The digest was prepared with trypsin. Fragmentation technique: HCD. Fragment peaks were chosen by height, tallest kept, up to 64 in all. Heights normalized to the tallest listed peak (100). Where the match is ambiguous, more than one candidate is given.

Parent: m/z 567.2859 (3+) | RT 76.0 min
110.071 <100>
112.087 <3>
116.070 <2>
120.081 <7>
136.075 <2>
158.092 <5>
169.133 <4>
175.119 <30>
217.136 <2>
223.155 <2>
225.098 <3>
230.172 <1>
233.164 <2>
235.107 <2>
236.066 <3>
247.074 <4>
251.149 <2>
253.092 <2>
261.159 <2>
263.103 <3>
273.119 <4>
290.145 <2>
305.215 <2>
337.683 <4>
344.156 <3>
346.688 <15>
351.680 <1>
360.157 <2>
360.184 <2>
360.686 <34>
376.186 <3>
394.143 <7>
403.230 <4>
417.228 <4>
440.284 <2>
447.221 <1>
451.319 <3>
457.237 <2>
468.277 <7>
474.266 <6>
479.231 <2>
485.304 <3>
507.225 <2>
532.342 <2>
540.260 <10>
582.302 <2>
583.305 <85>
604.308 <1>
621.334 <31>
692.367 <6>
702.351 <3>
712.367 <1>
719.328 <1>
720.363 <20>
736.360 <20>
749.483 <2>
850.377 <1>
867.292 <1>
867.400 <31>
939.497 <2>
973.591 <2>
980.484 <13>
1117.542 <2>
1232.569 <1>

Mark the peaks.
y1 +R: 175.119
y2 +D: 290.145
y4 +LA: 474.266
y5 +F: 621.334
y6 +D: 736.360
y7 +M: 867.400
y8 +L: 980.484
y9 +H: 1117.542
y10 +D: 1232.569
b1 +(tmtpro)-Y: 468.277
b2 +D: 583.305
b3 +H: 720.363
b3^2: 360.686
b4^2 +L: 417.228
b6^2 +MD: 540.260
y1-NH3: 158.092
y2-NH3: 273.119
y3-NH3: 344.156
y4-NH3: 457.237
y5-NH3: 604.308
y6-NH3: 719.328
y7-NH3: 850.377
b3-H2O: 702.351
b3-H2O^2: 351.680
a1: 440.284
a3: 692.367
int. HL-CO: 223.155
int. DH-CO: 225.098
int. FL-CO: 233.164
int. DF-CO: 235.107
int. MD: 247.074
int. HL: 251.149
int. DH: 253.092
int. FL: 261.159
int. DF: 263.103
int. LMD: 360.157
int. DFL: 376.186
int. MDF: 394.143
int. DFLA: 447.221
int. LMDF: 507.225
imm. H: 110.071
imm. R-NH3: 112.087
imm. F: 120.081
imm. Y: 136.075
whole tag: 305.215

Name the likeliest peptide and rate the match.
(tmtpro)-YDHLMDFLADR
Estimated confidence: 99%
Also possible: n/a

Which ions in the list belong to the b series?
b1, b2, b3, b4 and b6.

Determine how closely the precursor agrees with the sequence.
By calculation the m/z is 567.2860, which means an error of -0.1 ppm.

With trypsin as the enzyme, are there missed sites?
No missed cleavages.